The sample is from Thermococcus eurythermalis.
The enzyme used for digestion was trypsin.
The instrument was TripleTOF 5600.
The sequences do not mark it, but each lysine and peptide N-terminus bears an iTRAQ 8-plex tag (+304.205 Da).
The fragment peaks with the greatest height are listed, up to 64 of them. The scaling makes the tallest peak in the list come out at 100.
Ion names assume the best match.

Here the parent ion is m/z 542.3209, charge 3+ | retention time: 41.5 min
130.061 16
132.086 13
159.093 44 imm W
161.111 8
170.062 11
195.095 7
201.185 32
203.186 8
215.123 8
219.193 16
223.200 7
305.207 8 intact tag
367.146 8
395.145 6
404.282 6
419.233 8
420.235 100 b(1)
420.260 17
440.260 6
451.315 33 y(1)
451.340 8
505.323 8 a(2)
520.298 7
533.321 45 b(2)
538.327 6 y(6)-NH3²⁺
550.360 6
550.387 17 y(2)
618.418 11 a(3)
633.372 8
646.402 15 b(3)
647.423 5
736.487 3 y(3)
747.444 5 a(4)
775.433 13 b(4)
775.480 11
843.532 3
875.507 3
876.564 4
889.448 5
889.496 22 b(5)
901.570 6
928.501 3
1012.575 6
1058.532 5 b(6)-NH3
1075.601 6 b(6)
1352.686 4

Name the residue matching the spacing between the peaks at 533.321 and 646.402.
Subtraction gives 113.081, which matches the residue mass of leucine or isoleucine (L/I) (113.084).

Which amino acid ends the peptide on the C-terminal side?
Lysine (K)

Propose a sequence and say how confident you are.
DILENWVK
Conf.: very strong, 99%

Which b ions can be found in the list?
b1, b2, b3, b4, b5 and b6.

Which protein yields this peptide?
GTPase (TEU_01165, A0A097QRG4), residues 434 to 441.